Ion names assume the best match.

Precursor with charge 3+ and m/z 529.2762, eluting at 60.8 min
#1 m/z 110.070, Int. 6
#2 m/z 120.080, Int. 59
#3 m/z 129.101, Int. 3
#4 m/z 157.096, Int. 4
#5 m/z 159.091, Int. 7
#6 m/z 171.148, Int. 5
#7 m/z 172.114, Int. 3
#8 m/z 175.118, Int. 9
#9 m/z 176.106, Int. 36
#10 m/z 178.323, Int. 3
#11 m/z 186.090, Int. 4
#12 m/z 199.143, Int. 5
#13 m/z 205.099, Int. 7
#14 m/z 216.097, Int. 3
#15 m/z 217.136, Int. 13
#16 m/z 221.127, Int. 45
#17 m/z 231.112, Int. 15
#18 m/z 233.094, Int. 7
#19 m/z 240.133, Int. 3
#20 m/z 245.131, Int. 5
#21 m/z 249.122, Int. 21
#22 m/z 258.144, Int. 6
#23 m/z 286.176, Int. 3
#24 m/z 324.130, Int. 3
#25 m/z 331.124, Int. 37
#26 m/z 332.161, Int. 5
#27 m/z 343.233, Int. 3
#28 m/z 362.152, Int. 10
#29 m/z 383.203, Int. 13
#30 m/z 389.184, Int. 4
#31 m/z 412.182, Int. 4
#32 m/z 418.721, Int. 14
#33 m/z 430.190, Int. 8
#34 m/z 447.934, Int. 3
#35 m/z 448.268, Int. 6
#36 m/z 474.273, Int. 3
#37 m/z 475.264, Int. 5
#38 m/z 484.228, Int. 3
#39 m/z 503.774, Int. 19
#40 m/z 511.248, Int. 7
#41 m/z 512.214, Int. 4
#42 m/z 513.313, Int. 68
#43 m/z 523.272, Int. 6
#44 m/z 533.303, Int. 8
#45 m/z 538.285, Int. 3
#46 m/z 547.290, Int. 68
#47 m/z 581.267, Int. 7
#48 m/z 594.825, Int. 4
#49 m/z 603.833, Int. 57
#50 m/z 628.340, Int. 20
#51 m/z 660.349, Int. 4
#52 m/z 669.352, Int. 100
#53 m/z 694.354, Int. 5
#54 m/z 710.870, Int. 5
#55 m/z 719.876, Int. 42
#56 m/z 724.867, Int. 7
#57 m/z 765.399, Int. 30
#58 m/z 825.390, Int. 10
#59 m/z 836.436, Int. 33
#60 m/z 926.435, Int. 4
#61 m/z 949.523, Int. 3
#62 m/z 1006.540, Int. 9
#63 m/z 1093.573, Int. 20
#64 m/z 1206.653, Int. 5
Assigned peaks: y1 = 175.118 | y4 = 513.313 | y5 = 628.340 | y6 = 765.399 | y6^2+ = 383.203 | y7 = 836.436 | y7^2+ = 418.721 | y8 = 949.523 | y8^2+ = 475.264 | y9 = 1006.540 | y9^2+ = 503.774 | y10 = 1093.573 | y10^2+ = 547.290 | y11 = 1206.653 | y11^2+ = 603.833 | y12^2+ = 669.352 | y13^2+ = 719.876 | b2 = 249.122 | y10-18^2+ = 538.285 | y11-18^2+ = 594.825 | y12-18^2+ = 660.349 | y13-18^2+ = 710.870 | b2-18 = 231.112 | b3-18 = 362.152 | a2 = 221.127 | precursor-18^3+ = 523.272 | internal TM-28 = 205.099 | internal ML-28 = 217.136 | internal TM = 233.094 | internal LSG-18 = 240.133 | internal ML = 245.131 | internal LSG = 258.144 | internal AHD = 324.130 | internal MLS = 332.161 | internal MLSG = 389.184 | imm. H = 110.070 | imm. F = 120.080
Best candidate: FTMLSGIAHDPIQR (almost certain)
Molecular formula: C70H112N20O20S
Precursor mass error: -0.9 ppm
Share of listed intensity explained: 79%
Backbone bonds with an ion: 11 of 13
Residues the ladder does not order: P11-Q13

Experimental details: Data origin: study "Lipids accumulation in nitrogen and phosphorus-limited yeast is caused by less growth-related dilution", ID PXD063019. The study covers Yarrowia lipolytica and Rhodotorula toruloides. Sample details: strain: IFO0880; material: cells; method: label-free data-dependent acquisition, Orbitrap Fusion Lumos. Digestion protease: trypsin. Fragmentation by HCD.